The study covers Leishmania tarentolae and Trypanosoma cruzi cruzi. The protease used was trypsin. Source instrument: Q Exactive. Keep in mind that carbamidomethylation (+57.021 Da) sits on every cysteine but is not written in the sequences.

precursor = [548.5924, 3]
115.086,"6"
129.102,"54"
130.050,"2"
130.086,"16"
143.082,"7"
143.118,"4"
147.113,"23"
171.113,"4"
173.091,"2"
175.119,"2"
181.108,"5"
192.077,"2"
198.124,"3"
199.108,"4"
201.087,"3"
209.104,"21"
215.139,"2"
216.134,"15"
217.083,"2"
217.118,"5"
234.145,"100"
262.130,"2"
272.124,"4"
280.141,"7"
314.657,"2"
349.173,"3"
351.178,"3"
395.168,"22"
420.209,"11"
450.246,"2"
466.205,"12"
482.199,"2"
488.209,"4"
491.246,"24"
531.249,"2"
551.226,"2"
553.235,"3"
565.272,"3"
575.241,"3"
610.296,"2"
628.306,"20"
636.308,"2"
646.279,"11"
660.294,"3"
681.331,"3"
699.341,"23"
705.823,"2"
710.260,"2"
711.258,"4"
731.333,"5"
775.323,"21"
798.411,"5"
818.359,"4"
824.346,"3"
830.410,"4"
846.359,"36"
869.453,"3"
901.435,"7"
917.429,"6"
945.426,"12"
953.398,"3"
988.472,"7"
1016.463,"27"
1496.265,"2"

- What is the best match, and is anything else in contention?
  DTRDSAEAVAHAADSK
Certainty: 0.99

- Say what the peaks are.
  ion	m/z
internal AA-CO	115.086
y1-H2O	129.102
y1-NH3	130.086
internal AA	143.082
internal AV-CO	143.118
y1	147.113
internal AV	171.113
internal AE-CO	173.091
internal AH-CO	181.108
internal AE	201.087
internal AH	209.104
y2-H2O	216.134
b2	217.083
y2-NH3	217.118
y2	234.145
internal AEA	272.124
internal AHA	280.141
y6(2+)	314.657
y3	349.173
internal AHAA	351.178
internal HAAD	395.168
y4	420.209
b4	488.209
y5	491.246
b5	575.241
y6-H2O	610.296
y6	628.306
b6	646.279
y7-H2O	681.331
y7	699.341
b14(2+)	705.823
b7	775.323
y8	798.411
a8	818.359
b8	846.359
y9	869.453
a9	917.429
b9	945.426
a10	988.472
b10	1016.463